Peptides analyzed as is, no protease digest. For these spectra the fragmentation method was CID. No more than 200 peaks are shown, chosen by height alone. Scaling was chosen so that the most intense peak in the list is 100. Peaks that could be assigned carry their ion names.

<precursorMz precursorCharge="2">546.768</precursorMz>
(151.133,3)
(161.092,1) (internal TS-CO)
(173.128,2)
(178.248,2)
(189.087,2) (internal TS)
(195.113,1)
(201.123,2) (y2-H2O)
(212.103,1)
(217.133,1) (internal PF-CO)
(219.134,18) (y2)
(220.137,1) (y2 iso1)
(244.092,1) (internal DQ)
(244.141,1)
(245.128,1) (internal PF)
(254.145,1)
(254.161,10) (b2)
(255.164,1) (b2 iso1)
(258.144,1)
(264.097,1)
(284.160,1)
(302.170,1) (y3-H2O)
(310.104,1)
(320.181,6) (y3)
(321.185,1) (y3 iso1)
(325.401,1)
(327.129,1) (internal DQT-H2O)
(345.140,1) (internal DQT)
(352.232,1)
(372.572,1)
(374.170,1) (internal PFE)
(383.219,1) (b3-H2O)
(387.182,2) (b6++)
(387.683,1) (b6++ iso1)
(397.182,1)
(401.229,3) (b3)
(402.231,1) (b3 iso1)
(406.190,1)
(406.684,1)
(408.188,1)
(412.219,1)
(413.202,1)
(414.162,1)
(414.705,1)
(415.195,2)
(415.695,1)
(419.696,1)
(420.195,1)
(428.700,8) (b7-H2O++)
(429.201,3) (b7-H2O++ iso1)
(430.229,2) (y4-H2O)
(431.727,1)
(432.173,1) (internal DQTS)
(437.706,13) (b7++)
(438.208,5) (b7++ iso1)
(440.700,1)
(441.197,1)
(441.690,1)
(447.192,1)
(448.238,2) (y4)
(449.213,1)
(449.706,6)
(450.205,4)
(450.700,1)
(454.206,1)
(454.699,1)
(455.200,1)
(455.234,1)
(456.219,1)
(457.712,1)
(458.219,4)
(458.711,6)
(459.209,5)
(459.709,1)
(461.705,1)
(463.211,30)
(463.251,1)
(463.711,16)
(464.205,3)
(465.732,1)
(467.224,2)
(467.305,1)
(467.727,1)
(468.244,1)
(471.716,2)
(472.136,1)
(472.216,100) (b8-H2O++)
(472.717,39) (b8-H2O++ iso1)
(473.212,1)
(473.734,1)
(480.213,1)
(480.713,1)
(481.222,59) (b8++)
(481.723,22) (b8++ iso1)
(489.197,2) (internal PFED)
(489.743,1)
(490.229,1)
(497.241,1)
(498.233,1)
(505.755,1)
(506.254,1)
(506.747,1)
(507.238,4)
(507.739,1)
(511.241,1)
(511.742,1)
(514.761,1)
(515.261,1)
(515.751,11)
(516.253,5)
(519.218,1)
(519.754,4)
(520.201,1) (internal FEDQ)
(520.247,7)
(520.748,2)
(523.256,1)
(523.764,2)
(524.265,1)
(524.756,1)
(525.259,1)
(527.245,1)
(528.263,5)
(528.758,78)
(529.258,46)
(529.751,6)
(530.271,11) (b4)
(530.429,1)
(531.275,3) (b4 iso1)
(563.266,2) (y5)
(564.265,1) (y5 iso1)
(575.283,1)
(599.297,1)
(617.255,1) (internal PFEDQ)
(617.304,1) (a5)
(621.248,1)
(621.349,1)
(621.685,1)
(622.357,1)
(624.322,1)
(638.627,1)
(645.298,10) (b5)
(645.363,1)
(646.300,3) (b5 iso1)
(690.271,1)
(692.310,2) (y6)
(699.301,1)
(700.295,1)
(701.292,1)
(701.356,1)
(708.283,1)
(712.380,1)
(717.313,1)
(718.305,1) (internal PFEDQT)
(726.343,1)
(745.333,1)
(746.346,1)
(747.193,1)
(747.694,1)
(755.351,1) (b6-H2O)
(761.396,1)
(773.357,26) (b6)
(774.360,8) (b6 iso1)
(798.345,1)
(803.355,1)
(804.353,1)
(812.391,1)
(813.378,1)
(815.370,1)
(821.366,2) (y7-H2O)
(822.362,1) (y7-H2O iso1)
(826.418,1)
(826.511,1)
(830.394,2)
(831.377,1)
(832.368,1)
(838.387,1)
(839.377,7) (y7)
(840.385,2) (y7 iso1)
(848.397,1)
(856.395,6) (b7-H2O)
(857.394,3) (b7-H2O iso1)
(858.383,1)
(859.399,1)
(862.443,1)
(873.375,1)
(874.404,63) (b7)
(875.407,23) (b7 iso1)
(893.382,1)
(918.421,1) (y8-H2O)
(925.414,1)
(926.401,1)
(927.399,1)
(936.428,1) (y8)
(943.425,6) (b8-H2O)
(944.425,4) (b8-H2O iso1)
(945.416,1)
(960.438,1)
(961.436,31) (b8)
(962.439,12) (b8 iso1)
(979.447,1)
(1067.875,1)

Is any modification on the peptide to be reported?
Modifications to report: none.

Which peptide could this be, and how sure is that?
{"RPFEDQTSL": "99%"}

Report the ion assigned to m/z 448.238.
The m/z 448.238 peak is y4, meaning the last 4 residues (QTSL), charge 1+.

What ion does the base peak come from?
The ion at m/z 472.216 is b8-H2O++, corresponding to the first 8 residues (RPFEDQTS), charge 2+ after loss of water.

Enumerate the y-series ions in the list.
y2, y3, y4, y5, y6, y7 and y8.